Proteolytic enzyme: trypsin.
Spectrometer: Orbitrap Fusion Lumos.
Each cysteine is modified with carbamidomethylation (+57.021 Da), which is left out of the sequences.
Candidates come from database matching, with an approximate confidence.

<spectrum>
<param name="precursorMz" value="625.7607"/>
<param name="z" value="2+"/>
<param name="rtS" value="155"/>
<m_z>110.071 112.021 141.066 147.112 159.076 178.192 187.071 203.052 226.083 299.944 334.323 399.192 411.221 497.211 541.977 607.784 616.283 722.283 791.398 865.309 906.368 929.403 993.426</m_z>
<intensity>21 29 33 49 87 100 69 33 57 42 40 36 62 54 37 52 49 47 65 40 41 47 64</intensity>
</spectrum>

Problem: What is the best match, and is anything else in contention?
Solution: DAASCM[Oxidation]TVHDK (near certain, 99%)

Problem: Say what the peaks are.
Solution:
y1 147.112
y3 399.192
y7 906.368
y8 993.426
y8²⁺ 497.211
b2 187.071
a2 159.076
immonium H 110.071

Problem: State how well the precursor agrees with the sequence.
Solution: Calc. m/z 625.7606, error +0.1 ppm.

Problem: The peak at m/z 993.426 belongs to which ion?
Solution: m/z 993.426 is due to y8, that is, the last 8 residues (SCMTVHDK), charge 1+.

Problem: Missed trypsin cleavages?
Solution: The peptide contains none.

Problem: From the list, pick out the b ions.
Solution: b2.